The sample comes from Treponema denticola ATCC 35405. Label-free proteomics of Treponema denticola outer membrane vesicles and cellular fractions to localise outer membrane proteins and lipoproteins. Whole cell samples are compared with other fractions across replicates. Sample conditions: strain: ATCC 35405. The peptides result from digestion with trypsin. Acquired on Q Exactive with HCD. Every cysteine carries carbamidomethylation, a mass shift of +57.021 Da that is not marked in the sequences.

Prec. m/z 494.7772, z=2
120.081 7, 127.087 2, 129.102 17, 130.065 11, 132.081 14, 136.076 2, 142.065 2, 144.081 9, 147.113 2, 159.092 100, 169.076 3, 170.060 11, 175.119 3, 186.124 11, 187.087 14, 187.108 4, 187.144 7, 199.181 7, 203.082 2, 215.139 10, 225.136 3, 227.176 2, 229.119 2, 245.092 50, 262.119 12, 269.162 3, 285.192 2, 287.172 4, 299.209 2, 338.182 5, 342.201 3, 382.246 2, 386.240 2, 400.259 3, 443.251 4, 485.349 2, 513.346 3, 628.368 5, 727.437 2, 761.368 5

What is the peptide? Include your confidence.
GKTLLDVWG
Confidence in the match: firm, 99%
Lower-ranked matches: none close

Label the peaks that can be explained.
  262.12 y2 +WG
  186.12 b2 +GK
  287.17 b3 +T
  400.26 b4 +L
  513.35 b5 +L
  628.37 b6 +D
  727.44 b7 +V
  269.16 b3-H2O
  382.25 b4-H2O
  485.35 a5
  187.14 TL-CO internal
  199.18 LL-CO internal
  215.14 TL internal
  227.18 LL internal
  229.12 LD internal
  342.20 LLD internal
  443.25 TLLD internal
  159.09 imm(W)